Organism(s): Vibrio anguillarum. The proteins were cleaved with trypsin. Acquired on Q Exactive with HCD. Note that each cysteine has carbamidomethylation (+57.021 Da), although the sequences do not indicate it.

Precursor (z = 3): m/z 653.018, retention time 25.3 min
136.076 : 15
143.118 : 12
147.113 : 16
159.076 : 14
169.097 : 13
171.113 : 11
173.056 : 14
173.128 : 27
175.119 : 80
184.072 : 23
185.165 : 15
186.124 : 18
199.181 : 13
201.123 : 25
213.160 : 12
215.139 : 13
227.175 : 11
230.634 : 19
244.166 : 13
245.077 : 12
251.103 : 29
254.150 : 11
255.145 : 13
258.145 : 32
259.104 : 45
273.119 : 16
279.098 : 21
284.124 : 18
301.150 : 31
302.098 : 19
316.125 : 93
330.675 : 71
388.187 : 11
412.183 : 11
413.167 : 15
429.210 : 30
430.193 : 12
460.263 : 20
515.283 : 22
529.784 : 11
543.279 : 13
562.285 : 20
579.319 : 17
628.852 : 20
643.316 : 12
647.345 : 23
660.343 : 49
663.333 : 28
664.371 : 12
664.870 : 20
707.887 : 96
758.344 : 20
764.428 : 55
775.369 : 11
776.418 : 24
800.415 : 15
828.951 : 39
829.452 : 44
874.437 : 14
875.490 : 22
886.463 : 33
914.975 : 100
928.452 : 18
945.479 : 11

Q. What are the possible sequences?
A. KGDEISAVVLAVDAERER
Chance of being right: 99%

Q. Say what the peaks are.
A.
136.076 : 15 [n/a]
143.118 : 12 [internal-AV-CO]
147.113 : 16 [n/a]
159.076 : 14 [internal-SA]
169.097 : 13 [b2-NH3]
171.113 : 11 [internal-AV]
173.056 : 14 [internal-GD]
173.128 : 27 [internal-IS-CO]
175.119 : 80 [y1]
184.072 : 23 [n/a]
185.165 : 15 [internal-VL-CO]
186.124 : 18 [b2]
199.181 : 13 [n/a]
201.123 : 25 [internal-IS]
213.160 : 12 [internal-VL]
215.139 : 13 [n/a]
227.175 : 11 [n/a]
230.634 : 19 [y3(2+)]
244.166 : 13 [n/a]
245.077 : 12 [internal-DE]
251.103 : 29 [n/a]
254.150 : 11 [n/a]
255.145 : 13 [n/a]
258.145 : 32 [internal-SAV]
259.104 : 45 [n/a]
273.119 : 16 [n/a]
279.098 : 21 [n/a]
284.124 : 18 [b3-NH3]
301.150 : 31 [b3]
302.098 : 19 [internal-GDE]
316.125 : 93 [n/a]
330.675 : 71 [y5(2+)]
388.187 : 11 [y6(2+)]
412.183 : 11 [b4-H2O]
413.167 : 15 [b4-NH3]
429.210 : 30 [y7-NH3(2+)]
430.193 : 12 [b4]
460.263 : 20 [y3]
515.283 : 22 [a5]
529.784 : 11 [y9(2+)]
543.279 : 13 [b5]
562.285 : 20 [n/a]
579.319 : 17 [y10(2+)]
628.852 : 20 [y11(2+)]
643.316 : 12 [y5-NH3]
647.345 : 23 [parent-NH3(3+)]
660.343 : 49 [y5]
663.333 : 28 [n/a]
664.371 : 12 [y12(2+)]
664.870 : 20 [n/a]
707.887 : 96 [y13(2+)]
758.344 : 20 [y6-NH3]
764.428 : 55 [y14(2+)]
775.369 : 11 [y6]
776.418 : 24 [n/a]
800.415 : 15 [b8]
828.951 : 39 [y15(2+)]
829.452 : 44 [y15(2+) iso1]
874.437 : 14 [y7]
875.490 : 22 [n/a]
886.463 : 33 [y16(2+)]
914.975 : 100 [y17(2+)]
928.452 : 18 [y8-NH3]
945.479 : 11 [y8]

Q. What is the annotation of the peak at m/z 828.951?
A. m/z: 828.951 | Ion: y15(2+) | Description: the last 15 residues (EISAVVLAVDAERER), charge 2+